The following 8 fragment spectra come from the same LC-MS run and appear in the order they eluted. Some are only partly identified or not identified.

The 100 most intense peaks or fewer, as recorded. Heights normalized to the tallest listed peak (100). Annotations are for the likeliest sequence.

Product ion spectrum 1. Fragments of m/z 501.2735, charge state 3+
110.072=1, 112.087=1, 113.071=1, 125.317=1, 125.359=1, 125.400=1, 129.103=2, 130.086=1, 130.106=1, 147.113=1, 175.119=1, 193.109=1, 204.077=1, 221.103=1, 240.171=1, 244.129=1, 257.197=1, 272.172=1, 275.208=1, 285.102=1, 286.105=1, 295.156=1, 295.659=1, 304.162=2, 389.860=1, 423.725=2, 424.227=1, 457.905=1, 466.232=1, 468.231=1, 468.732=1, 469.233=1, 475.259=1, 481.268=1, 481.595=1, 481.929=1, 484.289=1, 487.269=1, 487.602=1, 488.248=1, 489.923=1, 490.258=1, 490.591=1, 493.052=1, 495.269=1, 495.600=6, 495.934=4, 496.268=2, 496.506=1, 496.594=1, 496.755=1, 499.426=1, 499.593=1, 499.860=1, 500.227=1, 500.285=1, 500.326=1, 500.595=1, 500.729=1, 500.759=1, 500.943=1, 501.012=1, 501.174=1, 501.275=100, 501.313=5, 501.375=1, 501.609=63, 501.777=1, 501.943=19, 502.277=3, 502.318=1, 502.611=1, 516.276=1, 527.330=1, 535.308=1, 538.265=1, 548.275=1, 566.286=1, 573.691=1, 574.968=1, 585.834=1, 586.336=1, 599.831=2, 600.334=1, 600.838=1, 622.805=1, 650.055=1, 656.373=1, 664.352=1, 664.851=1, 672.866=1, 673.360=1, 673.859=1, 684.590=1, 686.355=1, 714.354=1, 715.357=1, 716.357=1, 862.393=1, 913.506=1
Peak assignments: -
Putative peptide: unassigned

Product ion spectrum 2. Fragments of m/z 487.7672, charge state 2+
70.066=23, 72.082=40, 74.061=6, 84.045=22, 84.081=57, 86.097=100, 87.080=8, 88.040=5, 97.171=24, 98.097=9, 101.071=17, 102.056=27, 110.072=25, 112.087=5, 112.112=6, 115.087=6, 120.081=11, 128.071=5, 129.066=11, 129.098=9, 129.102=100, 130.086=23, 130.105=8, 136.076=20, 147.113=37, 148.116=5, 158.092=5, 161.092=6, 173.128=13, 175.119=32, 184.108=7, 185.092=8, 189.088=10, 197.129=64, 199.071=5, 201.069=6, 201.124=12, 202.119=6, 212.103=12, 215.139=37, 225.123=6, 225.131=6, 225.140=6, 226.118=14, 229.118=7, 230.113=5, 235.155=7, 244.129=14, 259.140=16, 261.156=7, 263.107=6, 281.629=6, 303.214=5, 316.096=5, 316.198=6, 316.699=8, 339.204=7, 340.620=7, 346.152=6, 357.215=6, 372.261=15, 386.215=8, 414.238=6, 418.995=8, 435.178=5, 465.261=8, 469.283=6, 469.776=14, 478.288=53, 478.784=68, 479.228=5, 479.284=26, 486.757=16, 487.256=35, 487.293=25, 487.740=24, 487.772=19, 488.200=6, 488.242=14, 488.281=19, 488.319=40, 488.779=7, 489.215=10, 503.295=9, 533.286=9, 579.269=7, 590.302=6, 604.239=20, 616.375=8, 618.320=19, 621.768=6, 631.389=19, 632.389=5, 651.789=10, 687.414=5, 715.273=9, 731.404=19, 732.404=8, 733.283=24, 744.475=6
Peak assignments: 175.12 is y1, 503.30 is y4, 618.32 is y5, 731.40 is y6, 244.13 is b2, 357.22 is b3, 158.09 is y1-NH3, 226.12 is b2-H2O, 339.20 is b3-H2O, 88.04 is a1, 84.05 is imm(Q-NH3), 84.08 is imm(K-NH3), 86.10 is imm(L/I), 101.07 is imm(Q), 112.09 is imm(R-NH3), 732.40 is y6 iso1
Putative peptide: DKLDSLQR
Chance of being right: 75%

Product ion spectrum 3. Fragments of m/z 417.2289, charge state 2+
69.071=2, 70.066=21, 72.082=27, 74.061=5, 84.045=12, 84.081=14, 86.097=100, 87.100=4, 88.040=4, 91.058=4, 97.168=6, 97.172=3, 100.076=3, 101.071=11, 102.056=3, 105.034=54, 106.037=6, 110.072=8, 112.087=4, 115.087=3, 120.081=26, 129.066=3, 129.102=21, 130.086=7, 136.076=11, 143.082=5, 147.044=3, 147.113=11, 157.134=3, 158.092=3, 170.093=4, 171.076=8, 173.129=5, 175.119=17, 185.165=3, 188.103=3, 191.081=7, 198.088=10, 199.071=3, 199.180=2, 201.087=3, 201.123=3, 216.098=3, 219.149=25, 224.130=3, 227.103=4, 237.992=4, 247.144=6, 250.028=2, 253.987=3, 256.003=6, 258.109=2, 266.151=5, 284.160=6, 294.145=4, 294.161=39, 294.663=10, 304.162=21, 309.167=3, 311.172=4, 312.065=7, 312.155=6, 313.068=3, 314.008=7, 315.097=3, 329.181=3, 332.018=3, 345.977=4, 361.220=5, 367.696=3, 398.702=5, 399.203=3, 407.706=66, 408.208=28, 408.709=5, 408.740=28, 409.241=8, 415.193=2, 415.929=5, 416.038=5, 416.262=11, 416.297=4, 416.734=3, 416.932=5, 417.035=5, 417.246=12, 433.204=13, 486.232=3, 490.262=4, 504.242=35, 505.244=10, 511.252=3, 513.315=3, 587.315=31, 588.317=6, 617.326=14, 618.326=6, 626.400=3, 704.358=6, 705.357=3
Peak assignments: 175.12 is y1, 361.22 is y3, 490.26 is y4, 587.32 is y5, 294.16 is y5++, 367.70 is y6++, 247.14 is b2, 158.09 is y1-NH3, 219.15 is a2, 70.07 is imm(P), 72.08 is imm(V), 84.05 is imm(E-H2O), 102.06 is imm(E), 112.09 is imm(R-NH3), 120.08 is imm(F), 294.66 is y5++ iso1, 588.32 is y5 iso1
Putative peptide: VFPESVR
Chance of being right: 70%

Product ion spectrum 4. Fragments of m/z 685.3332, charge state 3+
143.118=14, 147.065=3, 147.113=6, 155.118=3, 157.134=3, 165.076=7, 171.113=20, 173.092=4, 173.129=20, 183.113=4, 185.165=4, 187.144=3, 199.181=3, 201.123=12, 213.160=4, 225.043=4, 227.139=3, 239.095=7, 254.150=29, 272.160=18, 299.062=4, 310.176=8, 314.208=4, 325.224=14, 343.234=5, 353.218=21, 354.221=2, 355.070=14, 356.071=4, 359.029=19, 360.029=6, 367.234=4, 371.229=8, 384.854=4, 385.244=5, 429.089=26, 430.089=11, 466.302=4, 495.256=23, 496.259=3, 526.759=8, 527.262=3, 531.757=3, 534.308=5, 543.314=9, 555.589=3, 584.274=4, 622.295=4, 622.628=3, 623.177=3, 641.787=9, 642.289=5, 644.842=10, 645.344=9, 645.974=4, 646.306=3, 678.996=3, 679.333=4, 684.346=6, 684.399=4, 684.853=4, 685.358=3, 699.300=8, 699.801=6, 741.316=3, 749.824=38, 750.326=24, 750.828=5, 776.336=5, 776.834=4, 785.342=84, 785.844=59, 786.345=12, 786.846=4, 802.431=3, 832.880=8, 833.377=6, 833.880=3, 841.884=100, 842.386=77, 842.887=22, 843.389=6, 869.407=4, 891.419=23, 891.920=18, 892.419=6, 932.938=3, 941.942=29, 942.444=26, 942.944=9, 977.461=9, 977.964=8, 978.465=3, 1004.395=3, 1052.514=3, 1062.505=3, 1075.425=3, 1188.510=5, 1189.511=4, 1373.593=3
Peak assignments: -
Putative peptide: none found

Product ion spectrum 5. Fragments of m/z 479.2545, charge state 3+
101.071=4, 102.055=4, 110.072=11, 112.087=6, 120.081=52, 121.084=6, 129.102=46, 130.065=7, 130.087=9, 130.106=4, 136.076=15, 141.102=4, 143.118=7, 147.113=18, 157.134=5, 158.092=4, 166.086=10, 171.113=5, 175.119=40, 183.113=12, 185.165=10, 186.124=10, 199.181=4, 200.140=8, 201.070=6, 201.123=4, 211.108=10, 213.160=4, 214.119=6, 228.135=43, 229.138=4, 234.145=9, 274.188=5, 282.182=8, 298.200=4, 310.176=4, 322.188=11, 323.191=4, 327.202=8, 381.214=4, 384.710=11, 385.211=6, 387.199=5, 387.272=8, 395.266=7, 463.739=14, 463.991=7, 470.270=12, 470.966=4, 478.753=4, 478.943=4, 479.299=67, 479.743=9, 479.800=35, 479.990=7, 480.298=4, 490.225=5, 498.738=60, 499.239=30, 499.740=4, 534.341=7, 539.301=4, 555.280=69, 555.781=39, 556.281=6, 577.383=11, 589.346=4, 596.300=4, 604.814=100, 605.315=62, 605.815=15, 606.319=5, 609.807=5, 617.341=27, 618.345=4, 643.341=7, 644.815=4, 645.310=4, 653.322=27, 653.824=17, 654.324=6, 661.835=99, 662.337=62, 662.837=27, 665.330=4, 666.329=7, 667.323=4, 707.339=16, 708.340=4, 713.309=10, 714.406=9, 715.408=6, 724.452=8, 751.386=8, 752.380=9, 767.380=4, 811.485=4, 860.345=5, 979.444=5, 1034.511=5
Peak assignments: 175.12 is y1, 387.20 is y3, 384.71 is y6++, 498.74 is y7++, 555.28 is y8++, 604.81 is y9++, 661.84 is y10++, 228.14 is b2, 327.20 is b3, 158.09 is y1-NH3, 751.39 is y6-NH3, 979.44 is y7-NH3, 490.23 is y7-NH3++, 596.30 is y9-NH3++, 653.32 is y10-NH3++, 211.11 is b2-NH3, 310.18 is b3-NH3, 200.14 is a2, 185.17 is internal VI-CO, 186.12 is internal NV-CO, 213.16 is internal VI, 214.12 is internal NV, 101.07 is imm(Q), 112.09 is imm(R-NH3), 229.14 is b2 iso1, 385.21 is y6++ iso1, 499.24 is y7++ iso1, 499.74 is y7++ iso2, 555.78 is y8++ iso1, 556.28 is y8++ iso2, 605.32 is y9++ iso1, 605.82 is y9++ iso2, 606.32 is y9++ iso3, 653.82 is y10-NH3++ iso1, 654.32 is y10-NH3++ iso2, 662.34 is y10++ iso1, 662.84 is y10++ iso2
Putative peptide: INVIC[Nethylmaleimide]PQRPDR
Chance of being right: 98%
Monoisotopic mass: 1434.7402 Da; Bonds covered: 7 of 10

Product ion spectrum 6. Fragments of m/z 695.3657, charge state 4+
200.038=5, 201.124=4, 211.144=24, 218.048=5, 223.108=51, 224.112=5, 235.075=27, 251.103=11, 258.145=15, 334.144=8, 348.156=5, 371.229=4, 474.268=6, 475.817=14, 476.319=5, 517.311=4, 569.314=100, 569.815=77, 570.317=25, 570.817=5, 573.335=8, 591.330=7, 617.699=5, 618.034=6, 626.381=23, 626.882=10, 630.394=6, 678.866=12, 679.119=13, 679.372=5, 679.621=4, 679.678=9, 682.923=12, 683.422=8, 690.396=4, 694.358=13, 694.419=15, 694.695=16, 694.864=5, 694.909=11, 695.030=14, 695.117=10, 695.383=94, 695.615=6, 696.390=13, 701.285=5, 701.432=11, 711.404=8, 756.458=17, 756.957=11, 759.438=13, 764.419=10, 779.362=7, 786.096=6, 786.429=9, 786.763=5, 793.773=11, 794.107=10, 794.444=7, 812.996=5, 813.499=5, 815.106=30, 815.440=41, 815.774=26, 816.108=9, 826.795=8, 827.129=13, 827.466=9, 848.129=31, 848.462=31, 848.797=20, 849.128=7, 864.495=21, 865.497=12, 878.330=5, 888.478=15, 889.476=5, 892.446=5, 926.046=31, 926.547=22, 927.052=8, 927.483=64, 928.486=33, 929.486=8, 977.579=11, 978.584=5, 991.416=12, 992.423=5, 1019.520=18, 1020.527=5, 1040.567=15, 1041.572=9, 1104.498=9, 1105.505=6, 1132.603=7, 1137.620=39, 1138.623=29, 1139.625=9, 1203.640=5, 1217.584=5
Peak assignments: -
Putative peptide: unidentified

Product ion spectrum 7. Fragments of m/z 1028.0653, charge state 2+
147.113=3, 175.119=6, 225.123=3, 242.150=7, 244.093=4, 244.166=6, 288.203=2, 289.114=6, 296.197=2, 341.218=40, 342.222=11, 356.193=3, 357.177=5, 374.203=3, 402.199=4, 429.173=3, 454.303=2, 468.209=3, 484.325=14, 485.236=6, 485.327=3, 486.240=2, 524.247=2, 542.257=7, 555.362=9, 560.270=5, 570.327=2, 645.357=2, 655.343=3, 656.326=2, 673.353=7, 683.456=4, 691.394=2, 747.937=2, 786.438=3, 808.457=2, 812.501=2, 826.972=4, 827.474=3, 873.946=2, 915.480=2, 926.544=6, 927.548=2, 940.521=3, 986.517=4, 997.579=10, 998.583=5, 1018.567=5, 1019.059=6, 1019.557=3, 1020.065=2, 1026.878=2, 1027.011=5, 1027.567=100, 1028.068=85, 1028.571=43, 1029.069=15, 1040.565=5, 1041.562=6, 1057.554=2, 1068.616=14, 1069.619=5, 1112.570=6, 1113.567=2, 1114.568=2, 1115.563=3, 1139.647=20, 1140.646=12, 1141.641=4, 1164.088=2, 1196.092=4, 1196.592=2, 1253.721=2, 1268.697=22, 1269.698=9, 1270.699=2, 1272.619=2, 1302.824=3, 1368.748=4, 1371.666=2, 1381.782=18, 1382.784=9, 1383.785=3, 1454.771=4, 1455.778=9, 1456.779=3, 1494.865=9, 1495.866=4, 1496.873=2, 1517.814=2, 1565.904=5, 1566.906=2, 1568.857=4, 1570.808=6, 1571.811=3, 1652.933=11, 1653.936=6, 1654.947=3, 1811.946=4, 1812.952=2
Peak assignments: -
Putative peptide: no peptide assigned
Seems to contain ions of: IQNELSDIVTEEVQIPPK, 2+, precursor 1026.54. Ions: 147.11 is y1, 242.15 is b2, 244.17 is y2, 341.22 is y3, 356.19 is b3, 454.30 is y4, 485.24 is b4, 1040.57 is y9, 1371.67 is b12, 1454.77 is y13

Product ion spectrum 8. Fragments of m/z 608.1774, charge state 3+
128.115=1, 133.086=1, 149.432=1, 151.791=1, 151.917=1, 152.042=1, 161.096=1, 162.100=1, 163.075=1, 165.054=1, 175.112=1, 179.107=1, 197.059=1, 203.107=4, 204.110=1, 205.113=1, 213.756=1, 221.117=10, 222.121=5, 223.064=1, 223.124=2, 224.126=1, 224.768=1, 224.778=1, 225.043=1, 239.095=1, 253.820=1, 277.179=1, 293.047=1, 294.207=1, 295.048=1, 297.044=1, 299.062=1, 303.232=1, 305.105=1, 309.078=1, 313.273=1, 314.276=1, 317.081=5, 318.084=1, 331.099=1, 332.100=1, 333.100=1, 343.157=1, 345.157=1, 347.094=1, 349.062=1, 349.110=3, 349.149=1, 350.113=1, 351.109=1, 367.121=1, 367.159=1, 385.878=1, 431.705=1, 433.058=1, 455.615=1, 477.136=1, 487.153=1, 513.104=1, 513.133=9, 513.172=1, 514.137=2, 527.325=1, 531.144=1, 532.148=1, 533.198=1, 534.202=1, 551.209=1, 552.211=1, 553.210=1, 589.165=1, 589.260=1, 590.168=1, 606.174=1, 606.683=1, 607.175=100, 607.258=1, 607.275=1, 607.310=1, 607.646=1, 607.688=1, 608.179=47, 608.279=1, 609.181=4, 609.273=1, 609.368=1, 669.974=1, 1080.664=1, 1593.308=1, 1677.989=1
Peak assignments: -
Putative peptide: no peptide assigned

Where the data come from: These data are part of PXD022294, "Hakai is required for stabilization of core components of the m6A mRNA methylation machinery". Origin (species): Drosophila melanogaster. Recorded for this sample: strain: S2R+; material: cells; genotype: control knockdown (lacZ dsRNA). Digest: trypsin. Which instrument and fragmentation? Q Exactive Plus and HCD.